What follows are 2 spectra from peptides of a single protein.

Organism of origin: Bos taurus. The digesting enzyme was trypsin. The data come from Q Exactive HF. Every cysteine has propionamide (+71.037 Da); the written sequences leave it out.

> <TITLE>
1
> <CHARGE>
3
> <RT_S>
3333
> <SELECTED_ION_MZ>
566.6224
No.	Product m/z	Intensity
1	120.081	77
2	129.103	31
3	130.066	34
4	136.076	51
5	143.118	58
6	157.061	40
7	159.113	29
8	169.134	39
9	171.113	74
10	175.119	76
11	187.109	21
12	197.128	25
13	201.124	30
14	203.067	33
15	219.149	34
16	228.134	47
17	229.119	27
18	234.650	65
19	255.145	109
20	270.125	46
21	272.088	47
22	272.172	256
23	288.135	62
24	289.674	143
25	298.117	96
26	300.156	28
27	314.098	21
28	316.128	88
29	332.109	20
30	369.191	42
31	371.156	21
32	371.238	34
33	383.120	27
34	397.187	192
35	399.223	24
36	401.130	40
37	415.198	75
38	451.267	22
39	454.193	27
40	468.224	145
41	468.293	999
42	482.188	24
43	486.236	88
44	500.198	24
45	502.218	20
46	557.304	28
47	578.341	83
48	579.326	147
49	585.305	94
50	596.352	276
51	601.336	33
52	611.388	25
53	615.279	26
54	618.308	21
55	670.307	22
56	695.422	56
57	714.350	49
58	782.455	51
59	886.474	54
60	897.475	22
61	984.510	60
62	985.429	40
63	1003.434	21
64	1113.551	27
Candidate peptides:
1. EWVAVESDSVQPVPR: 0.99
Matched peaks: 175.12 (y1 +R) | 272.17 (y2 +P) | 371.24 (y3 +V) | 468.29 (y4 +P) | 234.65 (y4++) | 596.35 (y5 +Q) | 695.42 (y6 +V) | 782.46 (y7 +S) | 897.48 (y8 +D) | 984.51 (y9 +S) | 1113.55 (y10 +E) | 316.13 (b2 +EW) | 415.20 (b3 +V) | 486.24 (b4 +A) | 585.31 (b5 +V) | 714.35 (b6 +E) | 1003.43 (b9 +SDS) | 255.15 (y2-NH3) | 451.27 (y4-NH3) | 579.33 (y5-NH3) | 298.12 (b2-H2O) | 397.19 (b3-H2O) | 468.22 (b4-H2O) | 985.43 (b9-H2O) | 288.14 (a2) | 557.30 (a5) | 143.12 (internal-VA-CO) | 159.11 (internal-SV-CO) | 169.13 (internal-PV-CO) | 171.11 (internal-VA) | 187.11 (internal-SV) | 197.13 (internal-PV) | 201.12 (internal-VE-CO) | 203.07 (internal-SD) | 228.13 (internal-VQ) | 229.12 (internal-VE) | 300.16 (internal-AVE) | 314.10 (internal-ESD-H2O) | 332.11 (internal-ESD) | 399.22 (internal-VAVE)

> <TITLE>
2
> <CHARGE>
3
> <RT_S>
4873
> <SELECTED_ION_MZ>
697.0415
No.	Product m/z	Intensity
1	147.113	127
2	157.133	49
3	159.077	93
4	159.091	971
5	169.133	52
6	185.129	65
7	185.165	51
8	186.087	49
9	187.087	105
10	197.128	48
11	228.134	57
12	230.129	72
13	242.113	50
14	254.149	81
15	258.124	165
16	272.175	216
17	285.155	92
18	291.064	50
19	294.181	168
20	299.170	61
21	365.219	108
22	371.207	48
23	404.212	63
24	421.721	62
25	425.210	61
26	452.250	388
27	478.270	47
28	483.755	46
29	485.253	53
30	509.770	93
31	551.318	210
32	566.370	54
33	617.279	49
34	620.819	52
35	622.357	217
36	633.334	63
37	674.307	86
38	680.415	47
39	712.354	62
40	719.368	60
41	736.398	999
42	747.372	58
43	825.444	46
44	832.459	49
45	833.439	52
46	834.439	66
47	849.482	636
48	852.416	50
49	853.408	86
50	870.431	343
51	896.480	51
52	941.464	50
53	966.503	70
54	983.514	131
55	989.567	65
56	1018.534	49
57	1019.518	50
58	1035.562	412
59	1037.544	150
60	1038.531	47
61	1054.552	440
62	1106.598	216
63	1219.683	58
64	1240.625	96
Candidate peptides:
1. GTTDNKGPVLAWINAVSAFK: 0.99
Matched peaks: 147.11 (y1 +K) | 294.18 (y2 +F) | 365.22 (y3 +A) | 452.25 (y4 +S) | 551.32 (y5 +V) | 622.36 (y6 +A) | 736.40 (y7 +N) | 849.48 (y8 +I) | 1035.56 (y9 +W) | 1106.60 (y10 +A) | 1219.68 (y11 +L) | 159.08 (b2 +GT) | 674.31 (b7) | 870.43 (b9 +PV) | 983.51 (b10 +L) | 1054.55 (b11 +A) | 1240.63 (b12 +W) | 620.82 (b12++) | 719.37 (y7-NH3) | 832.46 (y8-NH3) | 1018.53 (y9-NH3) | 509.77 (y9-NH3++) | 242.11 (b3-H2O) | 852.42 (b9-H2O) | 853.41 (b9-NH3) | 157.13 (internal-LA-CO) | 169.13 (internal-PV-CO) | 185.13 (internal-LA) | 186.09 (internal-NA) | 197.13 (internal-PV) | 228.13 (internal-IN) | 230.13 (internal-AW-CO) | 254.15 (internal-GPV) | 258.12 (internal-AW) | 285.16 (internal-NAV) | 299.17 (internal-INA) | 371.21 (internal-LAW) | 485.25 (internal-AWIN) | 680.42 (internal-PVLAWI) | 159.09 (immonium W)

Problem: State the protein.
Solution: Carnosine dipeptidase 1 (CNDP1, F1MWP9).

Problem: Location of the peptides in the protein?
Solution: EWVAVESDSVQPVPR (55-69), GTTDNKGPVLAWINAVSAFK (162-181).

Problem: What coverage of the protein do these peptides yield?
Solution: Residue count: 35 covered of 510 total (7%).